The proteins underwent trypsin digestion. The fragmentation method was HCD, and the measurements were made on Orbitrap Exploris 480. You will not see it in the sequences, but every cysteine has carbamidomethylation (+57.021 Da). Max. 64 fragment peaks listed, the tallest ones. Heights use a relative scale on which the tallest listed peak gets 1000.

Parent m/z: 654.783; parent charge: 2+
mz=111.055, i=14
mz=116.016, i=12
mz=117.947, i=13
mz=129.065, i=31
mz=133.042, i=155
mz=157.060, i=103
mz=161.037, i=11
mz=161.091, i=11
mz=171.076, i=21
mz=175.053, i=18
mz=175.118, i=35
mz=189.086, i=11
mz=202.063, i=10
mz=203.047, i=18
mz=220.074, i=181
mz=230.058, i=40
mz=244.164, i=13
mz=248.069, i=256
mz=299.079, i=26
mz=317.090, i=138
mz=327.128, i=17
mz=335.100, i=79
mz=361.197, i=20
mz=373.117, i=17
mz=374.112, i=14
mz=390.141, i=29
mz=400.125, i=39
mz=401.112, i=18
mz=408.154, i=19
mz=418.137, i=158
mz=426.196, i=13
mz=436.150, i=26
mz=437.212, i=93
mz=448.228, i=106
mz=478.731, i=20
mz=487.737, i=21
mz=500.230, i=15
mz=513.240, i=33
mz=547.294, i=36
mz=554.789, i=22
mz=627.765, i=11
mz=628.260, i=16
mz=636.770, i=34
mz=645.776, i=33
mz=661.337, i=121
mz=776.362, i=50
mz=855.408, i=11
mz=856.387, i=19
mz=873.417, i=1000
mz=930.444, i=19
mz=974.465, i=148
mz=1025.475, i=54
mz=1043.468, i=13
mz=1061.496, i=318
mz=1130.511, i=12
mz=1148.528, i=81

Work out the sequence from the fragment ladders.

From precursor m/z 654.783 and charge 2+, the neutral mass comes to 1307.551 Da.

The y series is read from the C-terminus and starts from water plus a proton (19.018):
y1 175.118: +156.100 = R
y2 361.197: +186.079 = W
y3 448.228: +87.031 = S
y4 547.294: +99.066 = V
y5 661.337: +114.043 = N
y6 776.362: +115.025 = D
y7 873.417: +97.055 = P
y8 974.465: +101.048 = T
y9 1061.496: +87.031 = S
y10 1148.528: +87.032 = S
Remainder from the last y ion to MH+: 160.03 = C(+57.02)

b fragments, read from the N-terminus, starting with one proton (1.007):
b2 248.069: +247.062 = maybe C(+57.02) + S; order not shown
b3 335.100: +87.031 = S
b4 436.150: +101.050 = T

Matched peptide: CSSTPDNVSWR. Calculated mass: 1307.556 Da.

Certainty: 0.99
Ions assigned: 133.04 a1, 161.09 int(ST-CO), 171.08 int(ST-H2O), 175.12 y1, 189.09 int(ST), 220.07 a2, 230.06 b2-H2O, 248.07 b2, 317.09 b3-H2O, 327.13 int(PDN), 335.10 b3, 361.20 y2, 408.15 a4, 418.14 b4-H2O, 426.20 int(PDNV), 436.15 b4, 437.21 y7++, 448.23 y3, 478.73 y8-H2O++, 487.74 y8++, 547.29 y4, 645.78 parent-H2O++, 661.34 y5, 776.36 y6, 855.41 y7-H2O, 856.39 y7-NH3, 873.42 y7, 974.47 y8, 1061.50 y9, 1130.51 y10-H2O, 1148.53 y10